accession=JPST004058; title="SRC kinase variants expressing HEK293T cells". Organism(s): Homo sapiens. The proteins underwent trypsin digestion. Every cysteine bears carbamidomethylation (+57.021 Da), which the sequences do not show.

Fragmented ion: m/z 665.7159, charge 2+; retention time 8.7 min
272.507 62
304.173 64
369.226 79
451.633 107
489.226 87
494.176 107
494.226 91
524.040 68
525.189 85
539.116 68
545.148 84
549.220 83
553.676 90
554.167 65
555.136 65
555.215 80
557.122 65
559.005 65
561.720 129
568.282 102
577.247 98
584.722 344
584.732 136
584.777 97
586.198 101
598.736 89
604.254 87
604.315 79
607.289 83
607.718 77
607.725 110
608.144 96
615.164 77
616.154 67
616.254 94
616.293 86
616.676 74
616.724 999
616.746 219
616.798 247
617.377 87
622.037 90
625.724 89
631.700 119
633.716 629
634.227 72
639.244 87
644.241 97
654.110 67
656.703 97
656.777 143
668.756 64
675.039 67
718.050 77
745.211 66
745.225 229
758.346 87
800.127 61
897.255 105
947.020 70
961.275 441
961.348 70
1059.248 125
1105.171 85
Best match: RDY(+79.97)DDM(+15.99)S(+79.97)PR - probable, 90%
Modifications: phosphorylation on Y3, oxidation on M6 and phosphorylation on S7
Chemical formula: C46H73N15O25P2S
Calculated mass: 1329.4098 Da
Precursor mass error: +5.6 ppm
Share of listed intensity explained: 33%
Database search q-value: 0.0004
Protein match: Heterogeneous nuclear ribonucleoprotein K (HNRNPK, P61978)
Organism: Homo sapiens
Measured neutral mass: 1329.417 Da
What each peak is:
586.198 → y4
616.724 → precursor-H3PO4++
633.716 → precursor-CH4SO++
656.703 → precursor-H2O++
745.225 → b5
961.275 → b7-H3PO4
1059.248 → b7